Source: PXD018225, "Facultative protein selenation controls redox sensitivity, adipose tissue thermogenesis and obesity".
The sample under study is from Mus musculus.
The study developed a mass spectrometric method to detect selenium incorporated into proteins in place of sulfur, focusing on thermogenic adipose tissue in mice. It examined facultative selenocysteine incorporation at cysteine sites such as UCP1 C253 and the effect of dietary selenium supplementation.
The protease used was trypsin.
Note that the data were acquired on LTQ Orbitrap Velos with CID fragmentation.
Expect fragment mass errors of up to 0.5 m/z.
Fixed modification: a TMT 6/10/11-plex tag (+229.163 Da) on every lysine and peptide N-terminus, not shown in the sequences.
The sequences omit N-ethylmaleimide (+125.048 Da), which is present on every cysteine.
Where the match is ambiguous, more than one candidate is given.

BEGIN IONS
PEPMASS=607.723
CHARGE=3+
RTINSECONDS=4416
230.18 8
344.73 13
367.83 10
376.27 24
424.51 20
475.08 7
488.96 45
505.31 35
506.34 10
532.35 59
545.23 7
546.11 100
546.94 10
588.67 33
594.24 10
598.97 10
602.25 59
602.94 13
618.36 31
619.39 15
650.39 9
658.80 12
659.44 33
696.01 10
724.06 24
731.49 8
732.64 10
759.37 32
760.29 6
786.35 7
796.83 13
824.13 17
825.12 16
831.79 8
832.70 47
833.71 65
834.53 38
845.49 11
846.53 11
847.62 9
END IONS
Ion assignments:
b2^2 367.83
y1 376.27
b3^2 424.51
b4^2 488.96
y2 505.31
y2+i 506.34
b5^2 546.11
y3 618.36
y3+i 619.39
b7^2 658.80
y4 731.49
y5 845.49
Top candidate: KFLENLLEK
Confidence: 99%
Elemental formula: C77[13C]12H148N15[15N]3O21; Matched intensity: 36%; Cleavages seen: 7 of 8; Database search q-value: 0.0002; Organism: Mus musculus; Neutral mass: 1820.147 Da